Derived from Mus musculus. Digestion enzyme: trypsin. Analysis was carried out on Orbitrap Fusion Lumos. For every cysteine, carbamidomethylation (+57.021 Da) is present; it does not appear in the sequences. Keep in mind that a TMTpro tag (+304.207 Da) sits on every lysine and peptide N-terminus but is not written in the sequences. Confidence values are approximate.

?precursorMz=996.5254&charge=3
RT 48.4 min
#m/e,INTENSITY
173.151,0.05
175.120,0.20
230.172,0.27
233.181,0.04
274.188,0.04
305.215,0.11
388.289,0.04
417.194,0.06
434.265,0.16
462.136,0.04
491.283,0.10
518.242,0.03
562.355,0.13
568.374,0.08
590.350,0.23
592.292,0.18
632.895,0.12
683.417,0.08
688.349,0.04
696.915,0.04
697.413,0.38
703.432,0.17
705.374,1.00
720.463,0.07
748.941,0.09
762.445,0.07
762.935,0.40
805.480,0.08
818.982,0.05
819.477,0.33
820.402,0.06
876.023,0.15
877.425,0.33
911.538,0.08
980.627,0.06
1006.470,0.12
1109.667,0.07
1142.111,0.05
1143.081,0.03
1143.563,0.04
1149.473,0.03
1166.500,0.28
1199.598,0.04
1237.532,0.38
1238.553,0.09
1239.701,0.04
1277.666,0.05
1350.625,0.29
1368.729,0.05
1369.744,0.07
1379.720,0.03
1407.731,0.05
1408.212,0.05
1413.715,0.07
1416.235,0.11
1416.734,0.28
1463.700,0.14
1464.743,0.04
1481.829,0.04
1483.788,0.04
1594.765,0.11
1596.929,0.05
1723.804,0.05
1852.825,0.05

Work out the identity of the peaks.
175.120 y1 +R, 274.188 y2 +V, 592.292 y5 +GTC, 705.374 y6 +I, 820.402 y7 +D, 877.425 y8 +G, 1006.470 y9 +E, 1166.500 y10 +C, 1237.532 y11 +A, 1350.625 y12 +L, 1463.700 y13 +L, 1594.765 y14 +M, 1723.804 y15 +E, 1852.825 y16 +E, 1143.081 y17^2 +K, 1199.598 y18^2 +L, 434.265 b1 +E, 491.283 b2 +G, 590.350 b3 +V, 703.432 b4 +L, 568.374 b5^2 +K, 632.895 b6^2 +E, 697.413 b7^2 +E, 762.935 b8^2 +M, 819.477 b9^2 +L, 876.023 b10^2 +L, 911.538 b11^2 +A, 1142.111 b15^2, 1277.666 b18^2 +IGT, 417.194 y3-NH3, 518.242 y4-NH3, 688.349 y6-NH3, 1149.473 y10-NH3, 562.355 a3, 305.215 tag ion

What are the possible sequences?
1. EGVLKEEMLLACEGDIGTCVR: 99%

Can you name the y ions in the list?
y1, y2, y5, y6, y7, y8, y9, y10, y11, y12, y13, y14, y15, y16, y17 and y18.

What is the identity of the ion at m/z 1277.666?
The m/z 1277.666 peak is b18^2, meaning the first 18 residues (EGVLKEEMLLACEGDIGT), charge 2+.

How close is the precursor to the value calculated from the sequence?
Calculated m/z 996.5214 implies an error of +4.0 ppm.

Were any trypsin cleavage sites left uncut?
1 skipped, after K5.